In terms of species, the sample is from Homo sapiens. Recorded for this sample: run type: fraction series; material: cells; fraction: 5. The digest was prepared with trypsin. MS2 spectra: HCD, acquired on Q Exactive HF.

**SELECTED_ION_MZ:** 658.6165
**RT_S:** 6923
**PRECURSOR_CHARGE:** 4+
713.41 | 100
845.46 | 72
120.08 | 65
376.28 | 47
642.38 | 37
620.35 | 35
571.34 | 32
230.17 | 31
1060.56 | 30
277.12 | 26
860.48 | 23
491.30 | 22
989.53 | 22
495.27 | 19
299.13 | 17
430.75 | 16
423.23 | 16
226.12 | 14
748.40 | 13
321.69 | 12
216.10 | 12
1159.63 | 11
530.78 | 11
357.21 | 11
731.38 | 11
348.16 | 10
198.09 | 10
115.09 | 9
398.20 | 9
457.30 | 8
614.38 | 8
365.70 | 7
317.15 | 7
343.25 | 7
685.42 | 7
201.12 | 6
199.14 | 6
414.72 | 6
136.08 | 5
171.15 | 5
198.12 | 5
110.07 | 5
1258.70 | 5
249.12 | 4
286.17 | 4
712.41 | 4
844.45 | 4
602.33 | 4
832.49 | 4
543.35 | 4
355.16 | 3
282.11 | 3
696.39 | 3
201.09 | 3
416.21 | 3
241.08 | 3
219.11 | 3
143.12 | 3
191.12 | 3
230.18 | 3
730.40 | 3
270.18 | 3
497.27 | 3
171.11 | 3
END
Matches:
1. (tmt)-INNAAFEAVVVTNTIPQEDK(tmt)	0.99
Chemical formula: C111[13C]8H193N27[15N]2O37
Theoretical neutral mass: 2630.4321 Da
Precursor mass error: +1.8 ppm
Explained intensity: 87%
Cleavages seen: 15 of 19
From protein: Ribose-phosphate pyrophosphokinase 2 (PRPS2, P11908)
Stretches of unproven order: V11-I15
Fragment annotation:
y1: 376.28
y2: 491.30
y3: 620.35
y4: 748.40
y5: 845.46
y5 2+: 423.23
b1: 343.25
b2: 457.30
b3: 571.34
b4: 642.38
b5: 713.41
b6: 860.48
b7: 989.53
b8: 1060.56
b9: 1159.63
b10: 1258.70
y3-H2O: 602.33
y4-H2O: 730.40
y4-NH3: 731.38
y4-H2O 2+: 365.70
y5-NH3 2+: 414.72
b5-NH3: 696.39
a3: 543.35
a4: 614.38
a5: 685.42
a6: 832.49
internal AV-CO: 143.12
internal AV: 171.11
internal VV-CO: 171.15
internal AF-CO: 191.12
internal TN-H2O: 198.09
internal PQ-CO: 198.12
internal VV: 199.14
internal EA: 201.09
internal VT: 201.12
internal TN: 216.10
internal AF: 219.11
internal PQ: 226.12
internal FE-CO: 249.12
internal AVV: 270.18
internal FE: 277.12
internal TNT-H2O: 299.13
internal TNT: 317.15
internal AFE: 348.16
internal PQE: 355.16
internal VTNT: 416.21
imm F: 120.08
intact tag: 230.17